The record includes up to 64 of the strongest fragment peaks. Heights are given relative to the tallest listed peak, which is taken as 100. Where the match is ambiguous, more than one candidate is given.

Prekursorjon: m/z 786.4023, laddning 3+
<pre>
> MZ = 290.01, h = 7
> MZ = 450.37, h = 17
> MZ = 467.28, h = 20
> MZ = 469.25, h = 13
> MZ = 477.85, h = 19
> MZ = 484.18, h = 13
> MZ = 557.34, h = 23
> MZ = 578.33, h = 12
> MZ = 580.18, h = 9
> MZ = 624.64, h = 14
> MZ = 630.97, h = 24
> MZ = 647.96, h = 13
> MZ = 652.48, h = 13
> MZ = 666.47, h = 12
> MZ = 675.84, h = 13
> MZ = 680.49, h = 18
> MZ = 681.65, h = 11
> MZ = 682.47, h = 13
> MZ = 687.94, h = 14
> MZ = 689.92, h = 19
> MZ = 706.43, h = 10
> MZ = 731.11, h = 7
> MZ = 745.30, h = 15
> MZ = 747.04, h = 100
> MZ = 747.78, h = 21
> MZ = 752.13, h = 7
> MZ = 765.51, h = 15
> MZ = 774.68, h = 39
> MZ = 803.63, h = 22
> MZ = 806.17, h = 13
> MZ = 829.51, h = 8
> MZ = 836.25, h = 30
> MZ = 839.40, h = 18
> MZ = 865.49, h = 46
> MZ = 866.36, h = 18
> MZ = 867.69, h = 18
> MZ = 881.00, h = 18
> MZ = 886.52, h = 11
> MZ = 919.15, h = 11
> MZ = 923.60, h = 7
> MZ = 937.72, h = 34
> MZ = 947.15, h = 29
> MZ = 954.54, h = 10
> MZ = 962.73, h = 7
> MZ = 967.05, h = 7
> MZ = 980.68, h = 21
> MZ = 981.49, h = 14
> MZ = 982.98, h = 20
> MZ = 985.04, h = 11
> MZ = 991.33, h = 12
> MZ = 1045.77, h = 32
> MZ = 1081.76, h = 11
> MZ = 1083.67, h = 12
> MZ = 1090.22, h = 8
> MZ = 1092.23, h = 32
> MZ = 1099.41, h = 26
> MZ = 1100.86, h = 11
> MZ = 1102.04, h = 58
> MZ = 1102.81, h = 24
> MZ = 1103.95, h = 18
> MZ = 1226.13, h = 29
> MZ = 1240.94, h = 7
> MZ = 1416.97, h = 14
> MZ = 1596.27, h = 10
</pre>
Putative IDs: {"(+304.21)-RGFPGYMYTDLATIYER": "confident"}
Calculated mass: 2356.1846 Da
Precursor mass error: +0.2 ppm
Share of listed intensity explained: 30%
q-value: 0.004
Observed mass: 2356.185 Da
Order taken from the database: R1-M7, Y15-E16
Assignments:
y3-17 450.37
y3 467.28
b7^2 557.34
y4 580.18
b10^2 747.04
b11^2 803.63
b12^2 839.40
y7 865.49
y7+i 866.36
y8-18 962.73
y8 980.68
y8+i 981.49
y9 1081.76
b16^2 1092.23

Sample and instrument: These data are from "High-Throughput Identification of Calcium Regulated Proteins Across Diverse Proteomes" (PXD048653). The sample analysed here came from Homo sapiens. Proteome integral solubility alteration (PISA) thermal stability assays were used to find proteins whose thermostability changes with calcium, across human cell lysate, yeast lysate and mouse mitochondria. In these runs, HEK293T lysates treated with EGTA, calcium, magnesium or calcium plus magnesium were heated over a 42-62 °C gradient, and the soluble fractions were TMTpro-multiplexed and fractionated. Sample details: strain: HEK293T; material: cell lysate, soluble fraction after heating; treatment: thermal gradient 42-62 °C (PISA). Proteolysis was carried out with trypsin. Setup: Orbitrap Eclipse, CID. MS2 resolution: low (0.5 m/z tolerance).